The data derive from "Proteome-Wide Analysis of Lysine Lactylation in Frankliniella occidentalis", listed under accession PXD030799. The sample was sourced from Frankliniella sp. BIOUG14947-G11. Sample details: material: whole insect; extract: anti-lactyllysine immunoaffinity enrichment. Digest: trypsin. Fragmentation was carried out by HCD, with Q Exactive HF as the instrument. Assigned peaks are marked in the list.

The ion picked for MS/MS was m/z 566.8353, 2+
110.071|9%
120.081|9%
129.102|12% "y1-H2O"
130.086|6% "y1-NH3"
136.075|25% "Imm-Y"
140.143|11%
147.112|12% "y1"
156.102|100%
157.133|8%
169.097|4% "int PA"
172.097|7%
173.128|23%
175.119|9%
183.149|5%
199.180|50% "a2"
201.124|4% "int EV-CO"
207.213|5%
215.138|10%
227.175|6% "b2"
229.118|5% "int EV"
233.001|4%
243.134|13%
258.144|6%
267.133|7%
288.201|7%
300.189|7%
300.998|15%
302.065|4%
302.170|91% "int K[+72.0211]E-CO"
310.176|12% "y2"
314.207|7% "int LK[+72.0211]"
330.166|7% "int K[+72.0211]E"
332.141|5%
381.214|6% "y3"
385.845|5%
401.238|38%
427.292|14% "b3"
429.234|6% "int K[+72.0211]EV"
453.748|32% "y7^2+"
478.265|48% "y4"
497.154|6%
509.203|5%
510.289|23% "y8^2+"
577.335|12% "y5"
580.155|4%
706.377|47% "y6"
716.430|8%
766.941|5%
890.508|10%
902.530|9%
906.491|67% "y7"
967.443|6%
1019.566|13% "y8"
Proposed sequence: LLK[+72.0211]EVPAYK
Match confidence: good, 90%
PTMs: lactylation on K3 | Molecular formula: C54H89N11O15 | Calculated monoisotopic mass: 1131.6540 Da | Precursor mass error: +1.8 ppm | Share of listed intensity explained: 59% | Backbone bonds with an ion: 8 of 8